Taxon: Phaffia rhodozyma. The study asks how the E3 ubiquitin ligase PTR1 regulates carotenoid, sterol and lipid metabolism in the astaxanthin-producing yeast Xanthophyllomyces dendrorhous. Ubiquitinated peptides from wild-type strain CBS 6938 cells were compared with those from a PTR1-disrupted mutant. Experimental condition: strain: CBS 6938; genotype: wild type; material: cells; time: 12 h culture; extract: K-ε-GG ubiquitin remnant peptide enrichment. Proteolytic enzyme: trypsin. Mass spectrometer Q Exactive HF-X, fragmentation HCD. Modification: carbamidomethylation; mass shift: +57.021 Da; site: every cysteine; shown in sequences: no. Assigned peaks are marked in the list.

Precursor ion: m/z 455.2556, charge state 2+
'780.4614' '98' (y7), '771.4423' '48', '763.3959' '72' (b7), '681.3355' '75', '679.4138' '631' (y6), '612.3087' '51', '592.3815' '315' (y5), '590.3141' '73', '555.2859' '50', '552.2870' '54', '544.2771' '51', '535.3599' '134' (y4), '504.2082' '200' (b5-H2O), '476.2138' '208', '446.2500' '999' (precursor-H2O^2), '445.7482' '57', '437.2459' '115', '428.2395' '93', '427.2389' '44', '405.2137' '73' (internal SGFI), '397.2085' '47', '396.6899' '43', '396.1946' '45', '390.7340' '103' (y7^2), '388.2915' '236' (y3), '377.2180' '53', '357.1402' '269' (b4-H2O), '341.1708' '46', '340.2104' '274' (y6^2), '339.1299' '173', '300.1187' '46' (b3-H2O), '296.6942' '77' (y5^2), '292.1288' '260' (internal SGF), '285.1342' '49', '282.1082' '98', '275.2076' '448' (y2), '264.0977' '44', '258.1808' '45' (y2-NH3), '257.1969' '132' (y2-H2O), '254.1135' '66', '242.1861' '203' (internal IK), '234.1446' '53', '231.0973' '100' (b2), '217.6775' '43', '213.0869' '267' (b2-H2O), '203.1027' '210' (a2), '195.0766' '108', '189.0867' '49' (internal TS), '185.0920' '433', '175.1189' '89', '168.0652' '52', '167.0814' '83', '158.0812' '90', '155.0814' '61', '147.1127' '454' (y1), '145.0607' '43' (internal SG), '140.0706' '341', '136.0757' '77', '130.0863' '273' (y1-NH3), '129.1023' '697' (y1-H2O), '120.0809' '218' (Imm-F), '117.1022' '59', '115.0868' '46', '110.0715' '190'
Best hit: ETSGFIKK (confidence 0.99)
Modifications: none
Elemental formula: C41H68N10O13
Calculated mass: 908.4967 Da
Error: -0.1 ppm
Matched intensity: 68%
Bonds covered: 7 of 7
Measured neutral mass: 908.497 Da
Stretches of unproven order: none